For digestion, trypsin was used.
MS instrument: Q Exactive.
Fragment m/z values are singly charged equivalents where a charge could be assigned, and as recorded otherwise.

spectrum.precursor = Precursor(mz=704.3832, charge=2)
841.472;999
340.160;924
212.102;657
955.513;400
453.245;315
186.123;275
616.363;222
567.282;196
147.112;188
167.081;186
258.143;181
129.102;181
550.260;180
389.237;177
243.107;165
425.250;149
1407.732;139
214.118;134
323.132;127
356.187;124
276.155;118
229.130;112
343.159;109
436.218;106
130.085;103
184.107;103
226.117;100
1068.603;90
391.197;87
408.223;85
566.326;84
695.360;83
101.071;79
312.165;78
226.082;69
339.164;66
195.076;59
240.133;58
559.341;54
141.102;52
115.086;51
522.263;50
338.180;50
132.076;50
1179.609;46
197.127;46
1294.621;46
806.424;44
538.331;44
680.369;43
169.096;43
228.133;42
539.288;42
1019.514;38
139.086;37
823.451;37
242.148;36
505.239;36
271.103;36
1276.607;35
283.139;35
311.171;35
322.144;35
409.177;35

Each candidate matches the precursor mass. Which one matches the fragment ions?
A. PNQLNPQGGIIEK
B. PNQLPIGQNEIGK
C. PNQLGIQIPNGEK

A fits best. Totals of matched b and y ions: 13 for A, 6 for B and 7 for C.

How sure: 99%
Annotation:
ion	m/z
immonium Q	101.071
y1-H2O	129.102
y1-NH3	130.085
y1	147.112
a2	184.107
b2-NH3	195.076
b2	212.102
int. PQ	226.117
int. LN	228.133
int. QL	242.148
int. NQ	243.107
y2-H2O	258.143
y2	276.155
int. PQG	283.139
a3	312.165
b3-H2O	322.144
b3-NH3	323.132
b3	340.160
y3	389.237
a4	425.250
b4-NH3	436.218
b4	453.245
a5	539.288
b5-NH3	550.260
y5	559.341
int. PQGGII	566.326
b5	567.282
y6	616.363
y8	841.472
y9	955.513
b10	1019.514
y10	1068.603